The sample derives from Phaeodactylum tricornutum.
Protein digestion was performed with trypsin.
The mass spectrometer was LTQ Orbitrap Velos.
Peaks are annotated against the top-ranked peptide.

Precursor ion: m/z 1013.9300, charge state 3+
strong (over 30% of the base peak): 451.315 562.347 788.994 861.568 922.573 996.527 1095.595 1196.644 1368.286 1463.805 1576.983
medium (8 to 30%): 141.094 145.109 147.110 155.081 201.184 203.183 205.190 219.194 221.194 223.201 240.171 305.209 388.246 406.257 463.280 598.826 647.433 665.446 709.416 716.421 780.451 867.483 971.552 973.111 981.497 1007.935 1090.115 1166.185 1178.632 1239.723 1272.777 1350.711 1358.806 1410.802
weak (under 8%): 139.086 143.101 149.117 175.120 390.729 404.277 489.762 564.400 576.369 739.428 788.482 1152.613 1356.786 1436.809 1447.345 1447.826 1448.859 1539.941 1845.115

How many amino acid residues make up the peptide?
21 residues.

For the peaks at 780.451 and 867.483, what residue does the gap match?
With a residue mass of 87.032, serine (S) matches the gap of 87.032.

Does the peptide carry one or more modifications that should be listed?
Yes; an iTRAQ 8-plex tag on the N-terminus, an iTRAQ 8-plex tag on K16 and an iTRAQ 8-plex tag on K21.

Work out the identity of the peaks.
451.315 [y1], 564.400 [y2], 665.446 [y3], 861.568 [y5], 647.433 [y6 2+], 1576.983 [y9], 788.994 [y9 2+], 922.573 [y12 2+], 1166.185 [y17 2+], 1239.723 [y18 2+], 406.257 [b1], 463.280 [b2], 562.347 [b3], 709.416 [b4], 780.451 [b5], 867.483 [b6], 996.527 [b7], 1095.595 [b8], 1196.644 [b9], 1350.711 [b11], 1463.805 [b12], 1090.115 [b16 2+], 1178.632 [b9-H2O], 1007.935 [precursor-H2O 3+], 155.081 [PG internal], 716.421 [PGEK(itraq8) internal], 305.209 [tag ion]

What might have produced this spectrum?
(itraq8)-TGVFASEVTPGIPGEK(itraq8)PVTIK(itraq8)
How sure: confident, 99%

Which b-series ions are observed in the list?
b1, b2, b3, b4, b5, b6, b7, b8, b9, b11, b12 and b16.